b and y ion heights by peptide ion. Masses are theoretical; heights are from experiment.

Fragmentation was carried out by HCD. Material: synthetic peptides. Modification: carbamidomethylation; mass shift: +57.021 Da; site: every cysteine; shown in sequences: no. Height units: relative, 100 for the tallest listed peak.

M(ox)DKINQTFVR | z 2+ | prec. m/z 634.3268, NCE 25
{175.12, 27} [y1]
{263.07, 21} [b2]
{274.19, 8} [y2]
{391.16, 30} [b3]
{421.26, 12} [y3]
{424.20, 1} [b7^2]
{439.25, 6} [y7^2]
{503.30, 77} [y8^2]
{504.25, 42} [b4]
{522.30, 19} [y4]
{547.27, 1} [b9^2]
{560.81, 11} [y9^2]
{618.29, 9} [b5]
{650.36, 19} [y5]
{746.35, 6} [b6]
{764.40, 100} [y6]
{847.40, 3} [b7]
{877.49, 79} [y7]
{994.47, 4} [b8]
{1005.58, 11} [y8]
{1093.53, 9} [b9]
{1120.61, 6} [y9]

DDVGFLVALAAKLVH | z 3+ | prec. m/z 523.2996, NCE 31
{156.08, 100} [y1]
{231.06, 52} [b2]
{255.15, 6} [y2]
{330.13, 9} [b3]
{368.23, 5} [y3]
{376.24, 7} [y7^2]
{387.15, 6} [b4]
{411.76, 14} [y8^2]
{461.30, 17} [y9^2]
{496.32, 8} [y4]
{517.84, 26} [y10^2]
{567.36, 20} [y5]
{591.37, 7} [y11^2]
{619.88, 47} [y12^2]
{638.40, 31} [y6]
{669.42, 10} [y13^2]
{751.48, 27} [y7]
{822.52, 42} [y8]
{921.59, 21} [y9]

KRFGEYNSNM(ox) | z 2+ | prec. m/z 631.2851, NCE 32
{166.05, 100} [y1]
{280.10, 39} [y2]
{285.20, 16} [b2]
{367.13, 12} [y3]
{448.22, 10} [b7^2]
{548.76, 24} [b9^2]
{618.34, 41} [b5]
{781.40, 27} [b6]
{895.44, 57} [b7]
{982.47, 26} [b8]
{1096.52, 55} [b9]